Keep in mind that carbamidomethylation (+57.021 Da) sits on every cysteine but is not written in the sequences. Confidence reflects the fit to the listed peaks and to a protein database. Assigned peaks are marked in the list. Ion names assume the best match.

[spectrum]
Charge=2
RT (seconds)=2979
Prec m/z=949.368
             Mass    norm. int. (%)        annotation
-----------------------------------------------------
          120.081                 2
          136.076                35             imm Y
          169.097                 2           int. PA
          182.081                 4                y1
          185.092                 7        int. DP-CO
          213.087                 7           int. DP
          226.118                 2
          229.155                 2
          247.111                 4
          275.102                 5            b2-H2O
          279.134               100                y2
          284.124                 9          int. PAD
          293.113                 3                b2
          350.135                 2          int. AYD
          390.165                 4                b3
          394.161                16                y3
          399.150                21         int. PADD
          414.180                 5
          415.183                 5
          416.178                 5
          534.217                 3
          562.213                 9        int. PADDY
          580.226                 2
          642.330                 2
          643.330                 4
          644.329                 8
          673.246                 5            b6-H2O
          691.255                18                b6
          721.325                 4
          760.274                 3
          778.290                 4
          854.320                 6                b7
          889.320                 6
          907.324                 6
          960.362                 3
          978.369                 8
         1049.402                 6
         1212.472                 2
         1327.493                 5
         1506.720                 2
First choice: (ac)-SYPADDYESEAAYDPY
Assignment confidence: very likely
Not ruled out: -
Modifications: acetylation on the N-terminus; Monoisotopic mass: 1896.7214 Da; Intensity explained: 73%; Backbone bonds with an ion: 7 of 15; Protein match: Eukaryotic translation initiation factor 3 subunit L (EIF3L, Q9Y262); Location: 2-17; Taxon: Homo sapiens; Neutral mass: 1896.721 Da; Residues whose order the peaks leave open: S1-Y2, A4-D6, E8-Y13

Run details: Organism: Homo sapiens. Experimental condition: strain: HEK 293T; extract: chymotrypsin digest. Cleaved with chymotrypsin. Peptides were fragmented with HCD and the spectra were recorded on Q Exactive.